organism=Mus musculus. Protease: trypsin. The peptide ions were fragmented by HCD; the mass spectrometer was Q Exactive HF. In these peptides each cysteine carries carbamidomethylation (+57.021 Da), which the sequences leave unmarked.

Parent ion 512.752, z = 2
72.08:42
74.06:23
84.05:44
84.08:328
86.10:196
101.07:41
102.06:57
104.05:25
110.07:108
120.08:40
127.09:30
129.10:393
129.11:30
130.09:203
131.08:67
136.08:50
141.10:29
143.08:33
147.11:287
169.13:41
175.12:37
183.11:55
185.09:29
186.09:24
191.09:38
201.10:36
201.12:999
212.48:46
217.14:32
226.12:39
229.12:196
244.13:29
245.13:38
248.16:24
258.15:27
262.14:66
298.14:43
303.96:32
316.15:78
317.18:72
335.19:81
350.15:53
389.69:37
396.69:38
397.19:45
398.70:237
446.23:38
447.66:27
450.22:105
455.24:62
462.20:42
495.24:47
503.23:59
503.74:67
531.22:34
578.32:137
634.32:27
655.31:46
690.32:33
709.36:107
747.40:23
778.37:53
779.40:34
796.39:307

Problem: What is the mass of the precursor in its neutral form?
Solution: It is 1023.489 Da, since (m/z − 1.00728) × 2 gives that value.

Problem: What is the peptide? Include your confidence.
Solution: DLSMKDSTK
Conf.: very high, 99%

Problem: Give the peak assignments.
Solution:
201.12,a2
129.10,y1-H2O
84.08,imm K-NH3
796.39,y7
147.11,y1
398.70,y7++
130.09,y1-NH3
229.12,b2
86.10,imm L/I
578.32,y5
709.36,y6
450.22,y4
335.19,y3
316.15,b3
317.18,y3-H2O
455.24,y8++
778.37,y7-H2O
298.14,b3-H2O
462.20,internal SMKD
389.69,y7-H2O++
690.32,b6
244.13,internal KD
104.05,imm M
248.16,y2
74.06,imm T

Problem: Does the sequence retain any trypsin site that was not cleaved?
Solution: 1 altogether: after K5.

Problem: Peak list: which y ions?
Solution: y1, y2, y3, y4, y5, y6, y7 and y8.

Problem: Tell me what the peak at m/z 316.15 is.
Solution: m/z 316.15 is due to b3, that is, the first 3 residues (DLS), charge 1+.